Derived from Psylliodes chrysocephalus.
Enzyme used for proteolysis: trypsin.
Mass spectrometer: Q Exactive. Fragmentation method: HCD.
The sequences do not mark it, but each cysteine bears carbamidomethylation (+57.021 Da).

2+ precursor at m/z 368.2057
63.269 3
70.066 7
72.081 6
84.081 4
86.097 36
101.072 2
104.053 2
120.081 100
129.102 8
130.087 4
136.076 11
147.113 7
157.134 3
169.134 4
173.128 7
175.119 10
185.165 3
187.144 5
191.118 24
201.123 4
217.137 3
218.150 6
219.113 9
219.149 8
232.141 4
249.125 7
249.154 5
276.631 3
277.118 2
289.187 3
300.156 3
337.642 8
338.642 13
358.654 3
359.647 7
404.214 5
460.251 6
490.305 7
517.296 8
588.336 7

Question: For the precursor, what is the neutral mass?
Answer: 734.397 Da, which is the difference m/z − 1.00728 multiplied by 2.

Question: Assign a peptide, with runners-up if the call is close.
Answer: FAIDAAK (99%)

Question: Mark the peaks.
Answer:
120.081	imm F
86.097	imm L/I
191.118	a2
219.113	b2
517.296	y5
129.102	y1-H2O
147.113	y1
588.336	y6
218.150	y2
404.214	y4
84.081	imm K-NH3
130.087	y1-NH3
201.123	y2-NH3
289.187	y3
300.156	internal AID

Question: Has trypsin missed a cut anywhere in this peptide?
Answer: No.

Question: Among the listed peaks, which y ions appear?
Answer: y1, y2, y3, y4, y5 and y6.

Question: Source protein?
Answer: RAVE complex protein Rav1 C-terminal domain-containing protein (PSYICH_LOCUS7139, A0A9P0CXE4), residues 1539 to 1545.